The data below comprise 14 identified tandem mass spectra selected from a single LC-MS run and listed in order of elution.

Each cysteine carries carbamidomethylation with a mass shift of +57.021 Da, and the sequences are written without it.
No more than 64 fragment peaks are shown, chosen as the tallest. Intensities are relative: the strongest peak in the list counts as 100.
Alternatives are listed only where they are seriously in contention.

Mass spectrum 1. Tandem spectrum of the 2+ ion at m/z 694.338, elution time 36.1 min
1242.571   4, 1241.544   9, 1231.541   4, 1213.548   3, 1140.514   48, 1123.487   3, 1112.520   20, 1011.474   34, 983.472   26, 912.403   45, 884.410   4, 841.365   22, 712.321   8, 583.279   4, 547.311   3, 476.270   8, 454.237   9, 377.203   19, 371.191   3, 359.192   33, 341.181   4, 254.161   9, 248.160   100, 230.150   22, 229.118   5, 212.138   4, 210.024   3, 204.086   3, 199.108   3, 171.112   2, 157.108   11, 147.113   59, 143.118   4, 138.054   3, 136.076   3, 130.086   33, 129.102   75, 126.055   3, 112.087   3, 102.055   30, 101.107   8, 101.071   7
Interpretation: RPAEEEEAVETK [very high]
PTMs: none
Theoretical neutral mass: 1386.6627 Da
Source protein: Prothymosin alpha (si:ch211-222l21.1, E7F290)
Residues: 94-105
Ion assignments:
248.160 → y_2
129.102 → y_1-18
147.113 → y_1
1140.514 → b_10
912.403 → b_8
1011.474 → b_9
130.086 → y_1-17
359.192 → y_3-18
102.055 → immonium E
983.472 → a_9
841.365 → b_7
230.150 → y_2-18
1112.520 → a_10
377.203 → y_3
454.237 → b_4
254.161 → b_2
101.107 → immonium K
476.270 → y_4
712.321 → b_6
229.118 → VE internal
884.410 → a_8
143.118 → AV-28 internal
583.279 → b_5
1213.548 → y_11-18
1123.487 → b_10-17
112.087 → immonium R-17
547.311 → y_5
171.112 → AV internal

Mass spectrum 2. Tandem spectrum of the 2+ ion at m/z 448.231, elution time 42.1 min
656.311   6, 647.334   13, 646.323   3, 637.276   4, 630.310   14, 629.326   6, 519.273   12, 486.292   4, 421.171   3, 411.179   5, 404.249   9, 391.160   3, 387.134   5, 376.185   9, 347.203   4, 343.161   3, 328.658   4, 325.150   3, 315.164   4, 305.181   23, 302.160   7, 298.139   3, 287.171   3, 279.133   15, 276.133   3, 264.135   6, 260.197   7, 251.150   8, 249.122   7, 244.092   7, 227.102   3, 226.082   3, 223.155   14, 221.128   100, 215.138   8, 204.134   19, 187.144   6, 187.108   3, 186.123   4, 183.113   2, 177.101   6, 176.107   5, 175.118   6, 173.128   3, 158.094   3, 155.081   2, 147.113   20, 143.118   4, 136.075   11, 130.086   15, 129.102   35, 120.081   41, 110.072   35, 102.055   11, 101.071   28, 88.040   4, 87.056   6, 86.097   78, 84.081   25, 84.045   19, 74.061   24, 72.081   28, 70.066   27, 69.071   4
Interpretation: TFQDVTGK [very high]
PTMs: none
Theoretical neutral mass: 894.4447 Da
Source protein: Uncharacterized protein LOC619255 precursor (cndp1, A0A8M1P6T9)
Residues: 438-445
Ion assignments:
221.128 → a_2
120.081 → immonium F
129.102 → y_1-18
101.071 → immonium Q
72.081 → immonium V
84.081 → immonium K-17
74.061 → a_1
305.181 → y_3
147.113 → y_1
204.134 → y_2
84.045 → immonium Q-17
130.086 → y_1-17
630.310 → y_6-17
647.334 → y_6
519.273 → y_5
404.249 → y_4
249.122 → b_2
244.092 → QD internal
629.326 → y_6-18
88.040 → immonium D
315.164 → y_6-18^2
186.123 → y_2-18
187.108 → y_2-17
276.133 → FQ internal
287.171 → y_3-18
343.161 → QDV internal
391.160 → FQD internal

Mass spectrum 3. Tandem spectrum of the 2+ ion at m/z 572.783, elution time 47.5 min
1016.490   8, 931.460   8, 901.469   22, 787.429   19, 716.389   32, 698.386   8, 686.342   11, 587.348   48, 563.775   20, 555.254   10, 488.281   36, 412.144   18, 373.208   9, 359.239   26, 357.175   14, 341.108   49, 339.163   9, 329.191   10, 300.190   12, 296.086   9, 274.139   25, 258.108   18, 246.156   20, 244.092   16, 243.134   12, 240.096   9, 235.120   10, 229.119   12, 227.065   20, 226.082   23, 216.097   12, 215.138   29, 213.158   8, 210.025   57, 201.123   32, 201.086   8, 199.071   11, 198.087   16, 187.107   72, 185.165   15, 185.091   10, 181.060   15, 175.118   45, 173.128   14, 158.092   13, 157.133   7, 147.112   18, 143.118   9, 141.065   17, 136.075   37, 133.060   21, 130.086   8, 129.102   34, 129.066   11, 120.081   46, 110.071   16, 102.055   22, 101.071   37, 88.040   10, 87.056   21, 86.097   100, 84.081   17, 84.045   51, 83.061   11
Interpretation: QDNAEVEIAR [very high]
PTMs: none
Theoretical neutral mass: 1143.5520 Da
Source protein: cAMP-dependent protein kinase type II-alpha regulatory subunit (prkar2aa, A9C3T0)
Residues: 316-325
Ion assignments:
86.097 → immonium L/I
84.045 → immonium E-18
341.108 → b_3-17
587.348 → y_5
175.118 → y_1
101.071 → a_1
488.281 → y_4
201.123 → EV-28 internal
716.389 → y_6
215.138 → EI-28 internal
359.239 → y_3
226.082 → b_2-18
102.055 → immonium E
901.469 → y_8
87.056 → immonium N
246.156 → y_2
227.065 → b_2-17
563.775 → precursor-18^2
787.429 → y_7
412.144 → b_4-17
244.092 → b_2
158.092 → y_1-17
229.119 → EV internal
216.097 → a_2
243.134 → EI internal
88.040 → immonium D
201.086 → AE internal
698.386 → y_6-18
1016.490 → y_9

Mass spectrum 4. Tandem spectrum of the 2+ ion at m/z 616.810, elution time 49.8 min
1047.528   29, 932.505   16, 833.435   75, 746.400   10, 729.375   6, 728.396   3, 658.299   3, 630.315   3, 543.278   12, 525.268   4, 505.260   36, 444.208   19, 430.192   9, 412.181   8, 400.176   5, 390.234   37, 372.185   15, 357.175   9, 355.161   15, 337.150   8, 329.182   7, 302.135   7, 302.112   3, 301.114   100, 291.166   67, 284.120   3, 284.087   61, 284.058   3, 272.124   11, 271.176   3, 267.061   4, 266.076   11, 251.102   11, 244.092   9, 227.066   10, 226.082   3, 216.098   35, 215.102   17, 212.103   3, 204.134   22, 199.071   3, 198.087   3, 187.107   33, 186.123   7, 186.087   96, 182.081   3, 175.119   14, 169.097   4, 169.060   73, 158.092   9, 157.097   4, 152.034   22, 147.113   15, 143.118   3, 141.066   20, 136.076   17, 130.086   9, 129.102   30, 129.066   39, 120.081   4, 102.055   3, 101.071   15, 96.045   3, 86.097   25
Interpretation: GQDVSQIDVSGK [very high]
PTMs: none
Theoretical neutral mass: 1231.6044 Da
Source protein: Myomesin-2 isoform X1 (myom2b, A0AC58H3X5)
Residues: 1167-1178
Ion assignments:
301.114 → b_3
186.087 → b_2
833.435 → y_8
169.060 → b_2-17
291.166 → y_3
284.087 → b_3-17
390.234 → y_4
505.260 → y_5
216.098 → SQ internal
187.107 → y_2-17
129.102 → y_1-18
1047.528 → y_10
86.097 → immonium L/I
204.134 → y_2
444.208 → SQID internal
215.102 → DV internal
932.505 → y_9
101.071 → immonium Q
147.113 → y_1
746.400 → y_7
357.175 → QID internal
430.192 → QDVS internal
158.092 → a_2
244.092 → QD internal
130.086 → y_1-17
302.135 → DVS internal
186.123 → y_2-18
329.182 → SQI internal
729.375 → y_7-17
198.087 → SQ-18 internal
728.396 → y_7-18

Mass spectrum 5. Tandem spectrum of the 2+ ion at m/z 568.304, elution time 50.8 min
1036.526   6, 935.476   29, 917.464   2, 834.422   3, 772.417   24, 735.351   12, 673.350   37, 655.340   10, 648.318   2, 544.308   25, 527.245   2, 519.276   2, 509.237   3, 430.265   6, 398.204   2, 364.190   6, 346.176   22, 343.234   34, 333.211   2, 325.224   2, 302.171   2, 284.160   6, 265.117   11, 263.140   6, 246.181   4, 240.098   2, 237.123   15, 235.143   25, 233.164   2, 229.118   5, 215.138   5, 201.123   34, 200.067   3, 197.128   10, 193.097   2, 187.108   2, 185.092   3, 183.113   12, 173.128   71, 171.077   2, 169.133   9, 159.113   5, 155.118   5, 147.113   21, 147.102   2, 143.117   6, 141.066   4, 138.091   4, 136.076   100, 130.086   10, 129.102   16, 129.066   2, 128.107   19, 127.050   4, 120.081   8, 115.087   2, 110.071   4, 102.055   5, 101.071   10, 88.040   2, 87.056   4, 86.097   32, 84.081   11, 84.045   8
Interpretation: VTYVEGGSPVK [very high]
PTMs: none
Theoretical neutral mass: 1134.5921 Da
Source protein: Coatomer subunit delta (arcn1b, Q7ZU89)
Residues: 487-497
Ion assignments:
136.076 → immonium Y
173.128 → a_2
673.350 → y_7
201.123 → b_2
343.234 → y_3
935.476 → y_9
235.143 → y_5-18^2
544.308 → y_6
772.417 → y_8
346.176 → b_3-18
147.113 → y_1
129.102 → y_1-18
237.123 → TY-28 internal
183.113 → b_2-18
265.117 → TY internal
84.081 → immonium K-17
655.340 → y_7-18
130.086 → y_1-17
197.128 → PV internal
169.133 → PV-28 internal
84.045 → immonium E-18
263.140 → YV internal
284.160 → SPV internal
1036.526 → y_10
430.265 → y_4
364.190 → b_3
102.055 → immonium E
229.118 → VE internal
246.181 → y_2
185.092 → SP internal
325.224 → y_3-18
917.464 → y_9-18

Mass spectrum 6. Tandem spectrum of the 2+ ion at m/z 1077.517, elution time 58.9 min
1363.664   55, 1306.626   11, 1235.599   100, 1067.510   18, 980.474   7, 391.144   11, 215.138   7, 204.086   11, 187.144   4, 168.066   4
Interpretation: LTSSDTSVGAPASGPASAGTYTR [high]
PTMs: none
Theoretical neutral mass: 2153.0237 Da
Ion assignments:
1235.599 → y_13
1363.664 → y_15
1067.510 → y_11
1306.626 → y_14
391.144 → TSSD internal
980.474 → y_10
215.138 → b_2
187.144 → a_2

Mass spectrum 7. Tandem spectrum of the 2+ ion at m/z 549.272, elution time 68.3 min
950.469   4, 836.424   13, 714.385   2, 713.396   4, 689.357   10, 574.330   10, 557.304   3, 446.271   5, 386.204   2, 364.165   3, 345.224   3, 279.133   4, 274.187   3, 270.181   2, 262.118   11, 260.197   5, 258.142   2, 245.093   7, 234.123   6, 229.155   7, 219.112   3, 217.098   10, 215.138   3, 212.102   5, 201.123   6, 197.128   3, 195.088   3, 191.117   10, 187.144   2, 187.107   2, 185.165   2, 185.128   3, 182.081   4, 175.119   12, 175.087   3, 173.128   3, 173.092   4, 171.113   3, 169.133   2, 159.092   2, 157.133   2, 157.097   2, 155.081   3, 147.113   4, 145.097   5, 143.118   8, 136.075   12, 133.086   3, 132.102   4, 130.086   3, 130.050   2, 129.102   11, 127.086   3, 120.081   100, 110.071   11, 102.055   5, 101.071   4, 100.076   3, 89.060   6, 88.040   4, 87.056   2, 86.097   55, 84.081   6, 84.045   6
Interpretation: FNFDQTAVR [very high]
PTMs: none
Theoretical neutral mass: 1096.5302 Da
Source protein: Dipeptidyl peptidase 3 (dpp3, Q6DI20)
Residues: 469-477
Ion assignments:
120.081 → immonium F
836.424 → y_7
175.119 → y_1
262.118 → b_2
574.330 → y_5
689.357 → y_6
143.118 → AV-28 internal
245.093 → b_2-17
84.045 → immonium Q-17
234.123 → a_2
446.271 → y_4
145.097 → TA-28 internal
101.071 → immonium Q
950.469 → y_8
173.092 → TA internal
88.040 → immonium D
557.304 → y_5-17
345.224 → y_3
274.187 → y_2
155.081 → TA-18 internal
171.113 → AV internal
87.056 → immonium N

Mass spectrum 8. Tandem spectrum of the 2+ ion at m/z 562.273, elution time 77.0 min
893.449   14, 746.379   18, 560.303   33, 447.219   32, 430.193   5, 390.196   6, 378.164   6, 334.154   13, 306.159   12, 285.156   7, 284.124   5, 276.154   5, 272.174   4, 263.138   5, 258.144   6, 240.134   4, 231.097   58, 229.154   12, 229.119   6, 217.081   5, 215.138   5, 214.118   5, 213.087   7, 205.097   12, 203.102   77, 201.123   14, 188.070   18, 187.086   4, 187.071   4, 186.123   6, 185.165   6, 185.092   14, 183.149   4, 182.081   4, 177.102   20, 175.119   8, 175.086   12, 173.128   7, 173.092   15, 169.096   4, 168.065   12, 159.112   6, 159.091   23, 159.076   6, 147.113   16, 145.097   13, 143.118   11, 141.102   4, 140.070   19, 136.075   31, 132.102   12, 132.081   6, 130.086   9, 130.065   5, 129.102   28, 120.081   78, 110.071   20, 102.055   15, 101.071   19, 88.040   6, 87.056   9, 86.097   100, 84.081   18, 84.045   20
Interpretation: TEFWLGNEK [very high]
PTMs: none
Theoretical neutral mass: 1122.5346 Da
Source protein: Fgg protein (fgg, Q7ZVG7)
Residues: 244-252
Ion assignments:
86.097 → immonium L/I
120.081 → immonium F
203.102 → a_2
231.097 → b_2
560.303 → y_5
447.219 → y_4
129.102 → y_1-18
159.091 → immonium W
84.045 → immonium E-18
84.081 → immonium K-17
746.379 → y_6
147.113 → y_1
102.055 → immonium E
893.449 → y_7
334.154 → FW internal
306.159 → FW-28 internal
87.056 → immonium N
130.086 → y_1-17
285.156 → LGN internal
213.087 → b_2-18
390.196 → y_3
258.144 → y_2-18
378.164 → b_3
430.193 → y_4-17
276.154 → y_2

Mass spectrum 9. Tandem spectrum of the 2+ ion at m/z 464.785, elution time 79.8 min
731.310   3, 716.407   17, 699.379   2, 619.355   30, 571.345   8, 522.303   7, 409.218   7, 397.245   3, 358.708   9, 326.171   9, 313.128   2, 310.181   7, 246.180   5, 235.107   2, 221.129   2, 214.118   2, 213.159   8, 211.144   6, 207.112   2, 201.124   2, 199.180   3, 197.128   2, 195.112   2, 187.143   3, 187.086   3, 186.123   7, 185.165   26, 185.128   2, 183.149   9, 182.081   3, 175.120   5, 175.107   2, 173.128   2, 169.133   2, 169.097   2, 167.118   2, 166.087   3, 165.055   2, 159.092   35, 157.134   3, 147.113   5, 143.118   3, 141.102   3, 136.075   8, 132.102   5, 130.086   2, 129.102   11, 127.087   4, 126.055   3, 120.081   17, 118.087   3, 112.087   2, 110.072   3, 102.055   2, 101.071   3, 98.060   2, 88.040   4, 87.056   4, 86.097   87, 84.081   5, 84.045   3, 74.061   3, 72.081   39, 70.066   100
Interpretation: IVPPLFSR [high]
PTMs: none
Theoretical neutral mass: 927.5542 Da
Source protein: Titin isoform X1 (ttn.2, A0AC58GHF7)
Residues: 6895-6902
Ion assignments:
70.066 → immonium P
86.097 → immonium L/I
72.081 → immonium V
619.355 → y_5
185.165 → a_2
716.407 → y_6
120.081 → immonium F
183.149 → PL-28 internal
358.708 → y_6^2
213.159 → b_2
522.303 → y_4
409.218 → y_3
310.181 → y_5^2
211.144 → PL internal
175.120 → y_1
169.133 → VP-28 internal
699.379 → y_6-17
195.112 → PP internal
235.107 → FS internal
207.112 → FS-28 internal
197.128 → VP internal
167.118 → PP-28 internal
112.087 → immonium R-17

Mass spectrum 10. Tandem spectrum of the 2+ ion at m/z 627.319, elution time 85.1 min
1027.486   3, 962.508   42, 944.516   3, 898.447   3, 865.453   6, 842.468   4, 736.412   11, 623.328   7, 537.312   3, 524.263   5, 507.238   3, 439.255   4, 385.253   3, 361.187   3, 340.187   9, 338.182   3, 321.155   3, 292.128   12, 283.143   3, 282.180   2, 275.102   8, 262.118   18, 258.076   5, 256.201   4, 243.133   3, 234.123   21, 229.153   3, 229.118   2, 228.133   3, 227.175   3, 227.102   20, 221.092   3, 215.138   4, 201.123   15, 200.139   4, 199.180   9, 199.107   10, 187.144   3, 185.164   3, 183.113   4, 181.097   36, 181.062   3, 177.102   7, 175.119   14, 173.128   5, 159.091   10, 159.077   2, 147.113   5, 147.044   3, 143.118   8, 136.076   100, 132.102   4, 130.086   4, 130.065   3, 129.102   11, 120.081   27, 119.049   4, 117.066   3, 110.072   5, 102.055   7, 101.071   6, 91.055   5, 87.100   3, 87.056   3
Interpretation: YQPEIVWYR [very high]
PTMs: none
Theoretical neutral mass: 1252.6241 Da
Source protein: Myomesin 1A (skelemin) (myom1a, A0A8M1NUG4)
Residues: 317-325
Ion assignments:
136.076 → immonium Y
962.508 → y_7
227.102 → PE internal
175.119 → y_1
292.128 → b_2
736.412 → y_5
159.091 → immonium W
199.107 → PE-28 internal
340.187 → PEI internal
275.102 → b_2-17
623.328 → y_4
102.055 → immonium E
865.453 → y_6
101.071 → immonium Q
524.263 → y_3
439.255 → PEIV internal
215.138 → EI-28 internal
338.182 → y_2
361.187 → a_3
243.133 → EI internal
898.447 → b_7-18
321.155 → y_2-17
507.238 → y_3-17

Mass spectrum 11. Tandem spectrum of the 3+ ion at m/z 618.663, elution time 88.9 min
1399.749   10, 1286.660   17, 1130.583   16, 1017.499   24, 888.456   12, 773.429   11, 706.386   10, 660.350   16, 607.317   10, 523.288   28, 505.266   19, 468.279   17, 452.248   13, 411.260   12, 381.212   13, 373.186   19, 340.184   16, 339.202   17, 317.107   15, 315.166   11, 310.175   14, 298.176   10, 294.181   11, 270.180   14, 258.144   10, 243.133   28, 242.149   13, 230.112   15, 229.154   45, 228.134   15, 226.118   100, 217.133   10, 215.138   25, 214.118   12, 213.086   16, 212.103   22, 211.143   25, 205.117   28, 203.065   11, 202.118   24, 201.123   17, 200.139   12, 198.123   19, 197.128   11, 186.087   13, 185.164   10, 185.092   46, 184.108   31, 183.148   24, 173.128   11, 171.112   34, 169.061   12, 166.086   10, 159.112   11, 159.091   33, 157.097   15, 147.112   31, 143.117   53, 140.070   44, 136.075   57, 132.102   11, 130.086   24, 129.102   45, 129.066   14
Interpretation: QTPQIGVIEDLHAAAYK [very high]
PTMs: none
Theoretical neutral mass: 1852.9683 Da
Source protein: Cytochrome b-c1 complex subunit 2, mitochondrial (uqcrc2b, Q6IQ59)
Residues: 168-184
Ion assignments:
136.075 → immonium Y
129.102 → y_1-18
147.112 → y_1
523.288 → y_5
1017.499 → y_9
130.086 → y_1-17
202.118 → a_2
212.103 → b_2-18
339.202 → PQI internal
1286.660 → y_12
213.086 → b_2-17
1130.583 → y_10
660.350 → y_6
230.112 → b_2
270.180 → IGV internal
310.175 → y_2
381.212 → y_3
452.248 → y_4
888.456 → y_8
214.118 → AAA internal
773.429 → y_7
607.317 → b_6-18
706.386 → b_7-18
1399.749 → y_13

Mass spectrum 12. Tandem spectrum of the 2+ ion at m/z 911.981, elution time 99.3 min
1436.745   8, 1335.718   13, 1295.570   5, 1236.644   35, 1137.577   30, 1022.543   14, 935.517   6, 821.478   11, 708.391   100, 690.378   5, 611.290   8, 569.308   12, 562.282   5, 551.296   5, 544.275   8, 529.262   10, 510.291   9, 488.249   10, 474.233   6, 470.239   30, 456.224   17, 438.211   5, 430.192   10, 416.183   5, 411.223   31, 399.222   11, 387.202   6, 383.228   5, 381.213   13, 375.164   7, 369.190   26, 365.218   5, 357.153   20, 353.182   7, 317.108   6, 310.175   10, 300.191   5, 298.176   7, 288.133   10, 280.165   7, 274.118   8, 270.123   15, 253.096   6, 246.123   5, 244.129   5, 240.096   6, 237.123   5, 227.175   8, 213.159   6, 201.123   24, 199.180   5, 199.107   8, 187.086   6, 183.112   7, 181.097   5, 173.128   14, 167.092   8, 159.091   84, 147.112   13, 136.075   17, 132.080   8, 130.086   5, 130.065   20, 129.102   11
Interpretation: LSWTVVDSNIPTVTYK [very high]
PTMs: none
Theoretical neutral mass: 1821.9513 Da
Source protein: Titin isoform X1 (ttn.1, A0AC58GHJ4)
Residues: 19190-19205
Ion assignments:
708.391 → y_6
159.091 → immonium W
1236.644 → y_11
411.223 → y_3
1137.577 → y_10
470.239 → b_4-18
369.190 → b_3-18
201.123 → b_2
357.153 → SWT-18 internal
136.075 → immonium Y
270.123 → WT-18 internal
1022.543 → y_9
173.128 → a_2
1335.718 → y_12
147.112 → y_1
569.308 → b_5-18
129.102 → y_1-18
399.222 → PTVT internal
821.478 → y_7
310.175 → y_2
488.249 → b_4
430.192 → DSNI internal
288.133 → WT internal
510.291 → y_4
274.118 → SW internal
199.107 → PT internal
375.164 → SWT internal
280.165 → PTV-18 internal
183.112 → b_2-18
298.176 → PTV internal
387.202 → b_3
317.108 → DSN internal
474.233 → SWTV internal
935.517 → y_8
562.282 → PTVTY internal
181.097 → PT-18 internal
690.378 → y_6-18
130.086 → y_1-17
246.123 → SW-28 internal
300.191 → TVV internal

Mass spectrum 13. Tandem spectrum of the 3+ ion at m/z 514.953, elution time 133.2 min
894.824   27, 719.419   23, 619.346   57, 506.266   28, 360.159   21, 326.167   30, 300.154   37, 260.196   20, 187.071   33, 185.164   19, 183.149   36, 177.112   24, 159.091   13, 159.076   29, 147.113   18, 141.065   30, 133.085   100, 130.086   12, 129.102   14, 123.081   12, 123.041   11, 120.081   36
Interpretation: GELVPLDTVLDMIK [high]
PTMs: none
Theoretical neutral mass: 1541.8375 Da
Source protein: Adenylate kinase isoenzyme 1 isoform X1 (ak1, A0AC58JIH8)
Residues: 64-77
Ion assignments:
619.346 → y_5
300.154 → b_3
187.071 → b_2
326.167 → PLD internal
159.076 → a_2
506.266 → y_4
360.159 → LDM internal
260.196 → y_2
147.113 → y_1
129.102 → y_1-18
130.086 → y_1-17

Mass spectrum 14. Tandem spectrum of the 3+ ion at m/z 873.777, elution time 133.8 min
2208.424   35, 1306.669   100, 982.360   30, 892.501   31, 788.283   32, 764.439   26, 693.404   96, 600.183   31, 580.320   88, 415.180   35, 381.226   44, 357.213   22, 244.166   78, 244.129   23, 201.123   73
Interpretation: LSVGLEDEEDIIADLDQALGAAHPK [high]
PTMs: none
Theoretical neutral mass: 2618.3075 Da
Source protein: Cystathionine gamma-lyase (cth, F1QPF7)
Residues: 379-403
Ion assignments:
1306.669 → y_13
693.404 → y_7
580.320 → y_6
244.166 → y_2
201.123 → b_2
381.226 → y_3
415.180 → GLED internal
892.501 → y_9
764.439 → y_8
244.129 → SVG internal
357.213 → b_4

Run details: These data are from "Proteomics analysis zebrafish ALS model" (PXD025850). The sample under study is from Danio rerio. Proteomics of 6 day old zebrafish larvae comparing a stable C9orf72 knockdown line (C9-miR, synthetic miRNA) with wild-type siblings. The study asks how reduced C9orf72 function alters the larval proteome in an ALS/FTD model. Conditions of this sample: material: whole larvae; time: 6 days post fertilization. Digest: trypsin. Analysis was carried out on Q Exactive.